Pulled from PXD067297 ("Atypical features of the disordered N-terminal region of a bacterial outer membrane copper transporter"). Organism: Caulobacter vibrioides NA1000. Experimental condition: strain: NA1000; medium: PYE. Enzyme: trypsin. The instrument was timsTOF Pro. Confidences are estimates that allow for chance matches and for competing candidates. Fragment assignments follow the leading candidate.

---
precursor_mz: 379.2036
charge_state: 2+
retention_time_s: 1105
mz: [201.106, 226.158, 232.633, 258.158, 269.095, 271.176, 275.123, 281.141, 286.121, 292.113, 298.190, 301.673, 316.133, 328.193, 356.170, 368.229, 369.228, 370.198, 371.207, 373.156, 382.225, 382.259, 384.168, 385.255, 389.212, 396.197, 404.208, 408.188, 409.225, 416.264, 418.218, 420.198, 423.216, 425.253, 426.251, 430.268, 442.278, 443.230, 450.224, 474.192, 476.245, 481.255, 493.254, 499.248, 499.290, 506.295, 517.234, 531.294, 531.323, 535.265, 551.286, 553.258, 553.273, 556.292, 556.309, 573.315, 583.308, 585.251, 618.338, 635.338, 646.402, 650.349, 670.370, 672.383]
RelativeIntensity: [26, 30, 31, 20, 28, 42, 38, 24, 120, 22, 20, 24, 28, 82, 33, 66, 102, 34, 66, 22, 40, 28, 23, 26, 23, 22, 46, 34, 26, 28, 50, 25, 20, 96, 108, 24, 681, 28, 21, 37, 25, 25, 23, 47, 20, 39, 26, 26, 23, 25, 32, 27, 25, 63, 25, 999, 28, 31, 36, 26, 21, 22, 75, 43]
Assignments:
| m/z | ion |
|---|---|
| 385.26 | y3 |
| 442.28 | y4 |
| 573.32 | y5 |
| 670.37 | y6 |
| 316.13 | b3 |
| 373.16 | b4 |
| 271.18 | y2-NH3 |
| 368.23 | y3-NH3 |
| 425.25 | y4-NH3 |
| 556.29 | y5-NH3 |
| 370.20 | precursor-H2O 2+ |
| 286.12 | int(PMG) |
Proposed peptide: SPMGPIR - very strong
Mods: none; Molecular formula: C32H56N10O9S; Precursor mass error: -3.4 ppm; Explained intensity: 57%; Bond coverage: 4 of 6; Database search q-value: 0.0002; Taxon: Caulobacter vibrioides; Neutral mass: 756.393 Da; Residues whose order the peaks leave open: P5-R7